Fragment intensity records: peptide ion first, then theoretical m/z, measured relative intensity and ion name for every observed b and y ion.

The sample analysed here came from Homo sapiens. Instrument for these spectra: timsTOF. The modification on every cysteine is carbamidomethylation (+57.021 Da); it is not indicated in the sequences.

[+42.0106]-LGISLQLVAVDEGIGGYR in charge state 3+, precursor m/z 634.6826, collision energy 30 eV
433.704 | 66 [y8(2+)]; 866.400 | 20 [y8]; 937.572 | 91 [b9]; 965.469 | 100 [y9];
1036.506 | 24 [y10]; 1036.640 | 33 [b10]

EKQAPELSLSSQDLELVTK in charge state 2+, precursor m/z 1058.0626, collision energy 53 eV
386.203 | 83 [b3]; 457.241 | 65 [b4]; 460.313 | 73 [y4]; 589.356 | 65 [y5];
683.336 | 70 [b6]; 702.440 | 55 [y6]; 796.420 | 100 [b7]; 817.467 | 47 [y7];
945.525 | 76 [y8]; 1119.589 | 77 [y10]; 1232.673 | 77 [y11]

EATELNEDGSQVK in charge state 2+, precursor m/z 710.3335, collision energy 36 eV
246.181 | 68 [y2]; 302.135 | 100 [b3]; 431.177 | 43 [b4]; 461.272 | 50 [y4];
518.293 | 20 [y5]; 544.261 | 40 [b5]; 633.320 | 65 [y6]; 762.363 | 65 [y7];
876.406 | 58 [y8]; 902.374 | 26 [b8]; 989.490 | 7 [y9]; 1118.532 | 46 [y10];
1219.580 | 43 [y11]

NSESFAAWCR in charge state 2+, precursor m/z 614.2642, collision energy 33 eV
418.157 | 42 [b4]; 521.229 | 88 [y3]; 592.266 | 83 [y4]; 663.303 | 100 [y5];
810.372 | 53 [y6]; 897.404 | 88 [y7]; 1026.446 | 19 [y8]; 1113.478 | 8 [y9]

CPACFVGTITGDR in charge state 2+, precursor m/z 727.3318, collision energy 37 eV
290.146 | 29 [y2]; 329.128 | 36 [b3]; 347.167 | 18 [y3]; 448.215 | 63 [y4];
489.158 | 28 [b4]; 561.299 | 59 [y5]; 636.227 | 40 [b5]; 662.347 | 61 [y6];
719.368 | 100 [y7]; 735.295 | 37 [b6]; 792.317 | 35 [b7]; 818.437 | 82 [y8];
893.364 | 29 [b8]; 965.505 | 71 [y9]; 1006.448 | 27 [b9]; 1125.536 | 33 [y10];
1196.573 | 37 [y11]; 1293.626 | 7 [y12]

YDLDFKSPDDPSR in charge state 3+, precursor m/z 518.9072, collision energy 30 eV
279.098 | 12 [b2]; 343.659 | 66 [y6(2+)]; 359.204 | 91 [y3]; 451.222 | 59 [y8(2+)];
474.231 | 50 [y4]; 507.209 | 62 [b4]; 524.757 | 65 [y9(2+)]; 582.270 | 42 [y10(2+)];
589.258 | 52 [y5]; 638.812 | 8 [y11(2+)]; 686.310 | 100 [y6]; 696.326 | 64 [y12(2+)];
773.342 | 92 [y7]; 901.437 | 39 [y8]; 1048.506 | 21 [y9]; 1163.533 | 7 [y10]

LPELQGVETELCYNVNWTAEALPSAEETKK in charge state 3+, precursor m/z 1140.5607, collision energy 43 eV
340.187 | 67 [b3]; 453.271 | 47 [b4]; 581.329 | 47 [b5]; 638.351 | 100 [b6];
737.419 | 56 [b7]; 792.410 | 74 [y7]; 866.462 | 19 [b8]; 889.463 | 68 [y8];
967.509 | 53 [b9]; 1002.547 | 31 [y9]; 1073.584 | 46 [y10]; 1096.552 | 41 [b10];
1277.610 | 52 [y22(2+)]; 1374.711 | 53 [y13]

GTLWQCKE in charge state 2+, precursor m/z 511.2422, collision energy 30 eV
276.155 | 52 [y2]; 436.186 | 70 [y3]; 458.240 | 100 [b4]; 564.245 | 63 [y4];
746.329 | 40 [b6]; 750.324 | 64 [y5]; 863.408 | 51 [y6]; 874.424 | 39 [b7]

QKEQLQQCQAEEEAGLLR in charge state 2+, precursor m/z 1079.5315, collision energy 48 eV
257.161 | 89 [b2]; 386.203 | 100 [b3]; 458.309 | 80 [y4]; 787.431 | 64 [y7];
916.473 | 80 [y8]; 987.511 | 89 [y9]; 1275.600 | 41 [y11]